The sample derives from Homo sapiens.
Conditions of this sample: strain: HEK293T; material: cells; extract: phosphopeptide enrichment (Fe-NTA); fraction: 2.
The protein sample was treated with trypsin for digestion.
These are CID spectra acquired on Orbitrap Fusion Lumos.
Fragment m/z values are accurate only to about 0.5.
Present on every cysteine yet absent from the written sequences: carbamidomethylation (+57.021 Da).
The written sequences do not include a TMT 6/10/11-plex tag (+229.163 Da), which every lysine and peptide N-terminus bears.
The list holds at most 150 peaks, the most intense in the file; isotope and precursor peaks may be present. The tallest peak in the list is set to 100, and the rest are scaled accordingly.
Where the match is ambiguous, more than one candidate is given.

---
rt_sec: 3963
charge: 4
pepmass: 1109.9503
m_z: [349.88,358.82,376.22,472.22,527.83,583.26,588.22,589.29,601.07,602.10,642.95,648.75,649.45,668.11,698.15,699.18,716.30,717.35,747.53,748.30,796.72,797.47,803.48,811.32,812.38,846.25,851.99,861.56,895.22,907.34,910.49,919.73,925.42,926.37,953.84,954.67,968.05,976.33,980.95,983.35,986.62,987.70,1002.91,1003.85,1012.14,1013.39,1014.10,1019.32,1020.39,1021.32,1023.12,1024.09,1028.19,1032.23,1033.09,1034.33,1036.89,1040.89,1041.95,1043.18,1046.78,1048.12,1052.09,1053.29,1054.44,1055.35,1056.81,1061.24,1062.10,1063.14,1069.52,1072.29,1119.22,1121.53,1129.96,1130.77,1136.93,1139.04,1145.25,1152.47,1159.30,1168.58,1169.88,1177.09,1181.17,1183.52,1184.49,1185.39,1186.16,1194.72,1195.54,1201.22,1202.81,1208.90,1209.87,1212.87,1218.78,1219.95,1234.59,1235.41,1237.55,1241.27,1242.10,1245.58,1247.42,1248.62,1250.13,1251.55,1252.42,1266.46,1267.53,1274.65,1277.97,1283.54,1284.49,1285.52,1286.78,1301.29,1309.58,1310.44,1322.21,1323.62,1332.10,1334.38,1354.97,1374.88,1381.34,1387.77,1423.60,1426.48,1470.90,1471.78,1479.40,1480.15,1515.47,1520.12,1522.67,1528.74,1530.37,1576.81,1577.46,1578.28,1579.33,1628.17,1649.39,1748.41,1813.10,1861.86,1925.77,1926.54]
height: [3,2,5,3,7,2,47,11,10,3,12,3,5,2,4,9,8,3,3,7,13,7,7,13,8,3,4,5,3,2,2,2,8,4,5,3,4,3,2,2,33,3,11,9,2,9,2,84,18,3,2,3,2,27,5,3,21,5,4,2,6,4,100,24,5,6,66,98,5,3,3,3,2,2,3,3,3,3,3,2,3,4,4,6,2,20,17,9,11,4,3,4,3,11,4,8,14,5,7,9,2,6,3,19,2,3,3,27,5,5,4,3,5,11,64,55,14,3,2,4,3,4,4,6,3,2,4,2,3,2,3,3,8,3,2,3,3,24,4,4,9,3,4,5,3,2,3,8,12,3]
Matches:
  LEEPINEETPS(ph)QDEEEGVS(ph)DVES(ph)ERS(ph)QEQPDK	highly likely
Elemental formula: C164[13C]8H276N42[15N]2O84P4 | Precursor error: -2.6 ppm | Bond coverage: 12 of 31 | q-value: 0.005 | Species: Homo sapiens | Observed mass: 4435.772 Da | Order not fixed by the main ion series: L1-E2, P4-I5, S11-E16, G17-S19, D20-E28, P30-D31
Fragment assignments: 376.22 -> y1, 588.22 -> y3, 716.30 -> y4, 1129.96 -> y16(2+), 1528.74 -> y22(2+), 1577.46 -> y23(2+), 472.22 -> b2, 601.07 -> b3, 811.32 -> b5, 925.42 -> b6, 1183.52 -> b8, 1284.49 -> b9, 642.95 -> b9(2+), 1251.55 -> b19(2+), 699.18 -> y4-NH3, 1002.91 -> y14-H3PO4(2+), 986.62 -> y22-H3PO4(3+), 796.72 -> y10(2+) or y17(3+), 1019.32 -> y22(3+) or y23-H3PO4(3+), 1052.09 -> y14(2+) or y23(3+), 589.29 -> y3 M+1, 602.10 -> b3 M+1, 717.35 -> y4 M+1, 926.37 -> b6 M+1, 1184.49 -> b8 M+1, 1285.52 -> b9 M+1